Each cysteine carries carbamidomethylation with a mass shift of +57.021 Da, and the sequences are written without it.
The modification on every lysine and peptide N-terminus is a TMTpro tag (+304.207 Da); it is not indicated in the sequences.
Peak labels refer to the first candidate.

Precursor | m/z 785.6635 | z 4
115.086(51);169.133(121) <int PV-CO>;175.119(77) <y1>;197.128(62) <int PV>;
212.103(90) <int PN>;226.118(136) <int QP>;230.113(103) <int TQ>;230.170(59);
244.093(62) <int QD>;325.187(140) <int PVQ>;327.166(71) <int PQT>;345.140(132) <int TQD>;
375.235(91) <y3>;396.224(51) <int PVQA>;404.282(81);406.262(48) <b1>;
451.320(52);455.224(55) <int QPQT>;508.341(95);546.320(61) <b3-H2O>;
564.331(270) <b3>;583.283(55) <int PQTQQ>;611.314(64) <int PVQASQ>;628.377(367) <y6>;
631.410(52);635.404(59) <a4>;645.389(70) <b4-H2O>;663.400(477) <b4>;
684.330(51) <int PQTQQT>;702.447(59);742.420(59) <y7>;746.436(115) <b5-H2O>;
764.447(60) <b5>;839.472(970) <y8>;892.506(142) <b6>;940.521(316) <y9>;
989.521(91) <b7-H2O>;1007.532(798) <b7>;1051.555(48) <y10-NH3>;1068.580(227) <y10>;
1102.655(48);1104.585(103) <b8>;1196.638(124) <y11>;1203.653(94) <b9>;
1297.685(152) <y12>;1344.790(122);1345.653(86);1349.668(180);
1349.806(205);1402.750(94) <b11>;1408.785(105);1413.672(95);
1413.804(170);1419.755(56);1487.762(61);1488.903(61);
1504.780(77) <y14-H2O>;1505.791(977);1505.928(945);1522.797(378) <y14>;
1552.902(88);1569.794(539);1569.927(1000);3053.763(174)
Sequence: TGTVTQDPVQASQPQTQQTPNPGVSLR, 0.99
Share of listed intensity explained: 55% | Cleavages seen: 19 of 26 | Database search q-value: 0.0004 | Stretches of unproven order: G2-T3, Q10-A11, S12-Q13, P14-Q15, P22-V24, S25-L26

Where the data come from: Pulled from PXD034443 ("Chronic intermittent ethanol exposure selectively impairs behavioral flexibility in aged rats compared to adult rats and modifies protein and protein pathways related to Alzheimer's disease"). Source organism: Rattus norvegicus. Experimental condition: material: hippocampus; time: young adult (8 weeks old at start); tmt mix: ethanol gavage and water gavage rats; fraction: 18. The enzyme used for digestion was trypsin. For these measurements the instrument was Q Exactive HF.